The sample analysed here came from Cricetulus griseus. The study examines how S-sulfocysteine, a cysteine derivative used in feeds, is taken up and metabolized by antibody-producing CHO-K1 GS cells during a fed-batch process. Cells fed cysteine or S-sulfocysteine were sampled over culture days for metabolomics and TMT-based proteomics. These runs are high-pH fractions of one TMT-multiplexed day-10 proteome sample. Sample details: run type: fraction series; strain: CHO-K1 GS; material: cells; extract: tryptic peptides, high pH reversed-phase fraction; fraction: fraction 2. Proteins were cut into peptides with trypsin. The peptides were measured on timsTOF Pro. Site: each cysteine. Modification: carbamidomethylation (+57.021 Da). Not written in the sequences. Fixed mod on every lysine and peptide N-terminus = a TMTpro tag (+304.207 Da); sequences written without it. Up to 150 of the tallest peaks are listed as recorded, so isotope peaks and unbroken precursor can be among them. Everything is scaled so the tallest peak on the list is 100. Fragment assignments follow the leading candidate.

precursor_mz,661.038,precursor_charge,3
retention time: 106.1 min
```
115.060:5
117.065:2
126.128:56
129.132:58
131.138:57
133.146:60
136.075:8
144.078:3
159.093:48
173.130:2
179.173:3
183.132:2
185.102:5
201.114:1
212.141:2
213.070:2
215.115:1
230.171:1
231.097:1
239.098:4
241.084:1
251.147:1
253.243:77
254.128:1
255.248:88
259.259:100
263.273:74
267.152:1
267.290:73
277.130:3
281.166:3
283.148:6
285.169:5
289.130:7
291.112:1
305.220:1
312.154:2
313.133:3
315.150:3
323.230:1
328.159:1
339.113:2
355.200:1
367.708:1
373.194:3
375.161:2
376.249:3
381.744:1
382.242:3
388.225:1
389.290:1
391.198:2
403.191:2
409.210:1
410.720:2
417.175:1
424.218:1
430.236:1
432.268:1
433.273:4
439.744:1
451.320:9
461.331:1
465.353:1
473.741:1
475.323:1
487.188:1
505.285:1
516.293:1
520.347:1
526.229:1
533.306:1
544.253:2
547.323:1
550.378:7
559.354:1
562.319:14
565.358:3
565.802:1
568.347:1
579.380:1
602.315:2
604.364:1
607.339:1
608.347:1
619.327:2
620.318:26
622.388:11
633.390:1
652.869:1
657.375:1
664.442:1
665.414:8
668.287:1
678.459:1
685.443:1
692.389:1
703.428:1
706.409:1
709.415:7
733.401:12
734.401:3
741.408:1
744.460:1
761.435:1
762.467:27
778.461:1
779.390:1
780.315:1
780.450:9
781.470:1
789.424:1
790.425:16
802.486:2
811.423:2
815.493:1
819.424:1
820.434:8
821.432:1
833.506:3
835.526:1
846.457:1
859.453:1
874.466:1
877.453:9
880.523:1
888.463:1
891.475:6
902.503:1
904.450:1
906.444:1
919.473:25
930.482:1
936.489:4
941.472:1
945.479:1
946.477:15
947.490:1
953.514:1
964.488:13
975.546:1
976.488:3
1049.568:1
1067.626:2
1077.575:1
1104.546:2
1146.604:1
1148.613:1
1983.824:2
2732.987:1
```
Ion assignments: 451.320 = y1, 550.378 = y2, 665.414 = y3, 762.467 = y4, 833.506 = y5, 376.249 = b1, 505.285 = b2, 620.318 = b3, 733.401 = b4, 820.434 = b5, 877.453 = b6, 964.488 = b7, 1077.575 = b8, 1148.613 = b9, 744.460 = y4-H2O, 815.493 = y5-H2O, 602.315 = b3-H2O, 859.453 = b6-H2O, 946.477 = b7-H2O, 936.489 = a7, 1049.568 = a8, 126.128 = reporter ion, 129.132 = reporter ion, 131.138 = reporter ion, 133.146 = reporter ion, 734.401 = b4 isotope, 821.432 = b5 isotope
Match: AEDLSGSIAAPDVK (confidence 99%)
Modifications: only the fixed ones
Formula: C74[13C]14H147N17[15N]4O29
Calculated mass: 1980.1025 Da
Intensity explained: 35%
Backbone bonds with an ion: 13 of 13
Protein match: Protein YIPF (Yipf4, A0A8C2QI82)
Protein's organism: Cricetulus griseus
Termini: one end was not made by the enzyme
Residues the ladder does not order: none